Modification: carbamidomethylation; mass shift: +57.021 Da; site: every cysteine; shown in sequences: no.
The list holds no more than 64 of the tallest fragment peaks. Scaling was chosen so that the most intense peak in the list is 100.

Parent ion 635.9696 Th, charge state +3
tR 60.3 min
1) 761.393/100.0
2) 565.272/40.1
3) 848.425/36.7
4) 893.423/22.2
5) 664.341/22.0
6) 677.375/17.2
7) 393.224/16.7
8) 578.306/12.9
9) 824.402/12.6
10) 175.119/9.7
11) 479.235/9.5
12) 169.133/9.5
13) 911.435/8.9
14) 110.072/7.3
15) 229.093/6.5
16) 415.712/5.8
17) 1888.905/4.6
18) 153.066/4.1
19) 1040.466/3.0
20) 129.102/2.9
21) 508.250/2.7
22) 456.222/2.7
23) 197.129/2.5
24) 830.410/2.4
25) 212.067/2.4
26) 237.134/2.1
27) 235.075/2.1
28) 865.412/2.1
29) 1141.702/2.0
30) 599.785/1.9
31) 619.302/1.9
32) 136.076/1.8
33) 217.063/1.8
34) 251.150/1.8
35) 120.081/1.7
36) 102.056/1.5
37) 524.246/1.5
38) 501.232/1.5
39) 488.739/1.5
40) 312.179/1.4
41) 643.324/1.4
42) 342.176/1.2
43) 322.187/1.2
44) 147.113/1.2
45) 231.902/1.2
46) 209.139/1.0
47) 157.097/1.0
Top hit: NNLHVVM[+15.9949]SM[+15.9949]SPVGDAFR
Conf.: 99%
Modifications: oxidation on M7 and oxidation on M9 | Molecular formula: C80H128N24O26S2 | Mass error: -0.2 ppm | Source protein: Dynein heavy chain at 16F (Dhc16F, Q9VWZ3) | Neutral mass: 1904.887 Da | Order taken from the database: none
Ions assigned: 110.072 is imm(H), 120.081 is imm(F), 129.102 is internal-VG-CO, 157.097 is internal-VG, 169.133 is internal-PV-CO, 175.119 is y1, 197.129 is internal-PV, 209.139 is internal-HV-CO, 212.067 is b2-NH3, 217.063 is internal-M[+15.9949]S-H2O, 229.093 is b2, 235.075 is internal-M[+15.9949]S, 237.134 is internal-HV, 251.150 is internal-LH, 322.187 is y2, 342.176 is b3, 393.224 is y3, 415.712 is y8-H2O 2+, 456.222 is b8 2+, 479.235 is b4, 508.250 is y4, 565.272 is y5, 578.306 is b5, 664.341 is y6, 677.375 is b6, 761.393 is y7, 824.402 is b7, 830.410 is y8-H2O, 848.425 is y8, 893.423 is b8-H2O, 911.435 is b8, 1040.466 is b9-H2O

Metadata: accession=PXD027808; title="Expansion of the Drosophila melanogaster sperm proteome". The analysed material came from Drosophila melanogaster. Sample conditions: strain: w1118; material: sperm from seminal vesicles; time: 7 days old; medium: cornmeal medium. Peptides were produced with trypsin as the protease. Measured on Q Exactive.